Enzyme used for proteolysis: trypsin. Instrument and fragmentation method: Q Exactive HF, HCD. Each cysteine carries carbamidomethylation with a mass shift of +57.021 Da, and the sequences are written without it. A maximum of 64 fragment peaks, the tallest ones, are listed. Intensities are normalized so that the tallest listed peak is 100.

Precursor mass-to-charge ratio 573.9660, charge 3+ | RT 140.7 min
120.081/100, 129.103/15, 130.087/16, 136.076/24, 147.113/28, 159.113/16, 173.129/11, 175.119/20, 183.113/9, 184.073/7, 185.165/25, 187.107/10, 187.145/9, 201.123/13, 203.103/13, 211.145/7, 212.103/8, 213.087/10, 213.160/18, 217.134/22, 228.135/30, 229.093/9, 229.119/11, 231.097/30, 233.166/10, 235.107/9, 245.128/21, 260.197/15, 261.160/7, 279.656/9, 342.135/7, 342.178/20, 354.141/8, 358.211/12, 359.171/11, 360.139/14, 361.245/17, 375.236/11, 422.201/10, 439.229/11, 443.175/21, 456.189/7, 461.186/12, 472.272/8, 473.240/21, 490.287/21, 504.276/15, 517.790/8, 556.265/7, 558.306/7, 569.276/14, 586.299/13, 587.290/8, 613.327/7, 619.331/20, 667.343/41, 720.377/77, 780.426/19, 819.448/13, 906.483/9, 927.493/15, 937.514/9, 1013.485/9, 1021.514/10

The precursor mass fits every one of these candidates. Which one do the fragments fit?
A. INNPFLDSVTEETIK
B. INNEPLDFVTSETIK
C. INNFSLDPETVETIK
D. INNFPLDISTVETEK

Result: A, INNPFLDSVTEETIK.

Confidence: confident, 99%
Annotation:
mz,ion
120.081,F immonium
129.103,y1-H2O+
130.087,y1-NH3+
147.113,y1+
159.113,int SV-CO
173.129,int VT-CO
183.113,int VT-H2O
187.107,int SV
201.123,int VT
203.103,int TE-CO
212.103,int NP
213.087,int TE-H2O
217.134,int PF-CO
228.135,b2+
229.093,int NN
229.119,int LD
231.097,int TE
233.166,int FL-CO
245.128,int PF
260.197,y2+
261.160,int FL
342.178,b3+
358.211,int PFL
359.171,int NPF
360.139,int TEE
361.245,y3+
422.201,b4-NH3+
439.229,b4+
461.186,int TEET
473.240,int PFLD
490.287,y4+
558.306,a5+
569.276,b5-NH3+
586.299,b5+
619.331,y5+
720.377,y6+
819.448,y7+
906.483,y8+
1021.514,y9+